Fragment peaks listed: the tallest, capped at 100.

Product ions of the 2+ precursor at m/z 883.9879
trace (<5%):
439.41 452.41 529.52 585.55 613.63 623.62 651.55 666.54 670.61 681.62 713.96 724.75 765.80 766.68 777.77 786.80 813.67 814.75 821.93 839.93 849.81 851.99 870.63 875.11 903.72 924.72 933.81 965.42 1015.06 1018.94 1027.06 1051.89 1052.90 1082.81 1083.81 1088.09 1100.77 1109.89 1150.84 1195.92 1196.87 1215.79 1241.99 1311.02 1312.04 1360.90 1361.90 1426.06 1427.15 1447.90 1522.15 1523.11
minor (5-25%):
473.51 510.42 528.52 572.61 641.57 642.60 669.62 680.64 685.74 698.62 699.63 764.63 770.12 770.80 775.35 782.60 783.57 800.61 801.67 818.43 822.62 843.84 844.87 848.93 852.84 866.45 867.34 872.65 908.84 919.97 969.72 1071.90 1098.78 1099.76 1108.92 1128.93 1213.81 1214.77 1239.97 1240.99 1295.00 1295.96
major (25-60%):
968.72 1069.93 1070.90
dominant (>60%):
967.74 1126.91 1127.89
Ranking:
1. EVIDALGPEGTLVNIAR, 99%
PTMs: none; Elemental formula: C77H131N21O26; Calculated monoisotopic mass: 1765.9574 Da; Precursor mass error: +2.2 ppm; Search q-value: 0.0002; Precursor neutral mass: 1765.961 Da; Stretches of unproven order: E1-I3, P8-E9, N14-R17
Fragment assignments:
439.41,b4-H2O
473.51,y4
510.42,b5-H2O
528.52,b5
529.52,b5 iso1
572.61,y5
613.63,a6
623.62,b6-H2O
641.57,b6
642.60,b6 iso1
680.64,b7-H2O
685.74,y6
698.62,b7
699.63,b7 iso1
786.80,y7
843.84,y8
844.87,y8 iso1
924.72,b9
1051.89,y10-H2O
1069.93,y10
1070.90,y10 iso1
1082.81,b11
1108.92,y11-H2O
1126.91,y11
1127.89,y11 iso1
1195.92,b12
1196.87,b12 iso1
1239.97,y12
1240.99,y12 iso1
1295.00,b13
1295.96,b13 iso1
1311.02,y13
1426.06,y14
1427.15,y14 iso1

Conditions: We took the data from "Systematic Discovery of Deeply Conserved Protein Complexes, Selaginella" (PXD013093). Material from Selaginella moellendorffii was analysed. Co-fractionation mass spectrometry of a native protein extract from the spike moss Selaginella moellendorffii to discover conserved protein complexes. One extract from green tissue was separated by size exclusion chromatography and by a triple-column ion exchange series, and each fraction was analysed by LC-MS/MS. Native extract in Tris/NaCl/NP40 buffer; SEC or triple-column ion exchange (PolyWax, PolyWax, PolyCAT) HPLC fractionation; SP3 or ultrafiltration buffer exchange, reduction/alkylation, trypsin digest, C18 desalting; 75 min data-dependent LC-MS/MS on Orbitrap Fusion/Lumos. Conditions of this sample: run type: fraction series; material: green tissue; extract: native protein extract, size exclusion chromatography; fraction: SEC fraction 23. Protease used: trypsin. Data acquired on Orbitrap Fusion Lumos. Low-resolution MS/MS; allow 0.5 m/z on fragment masses.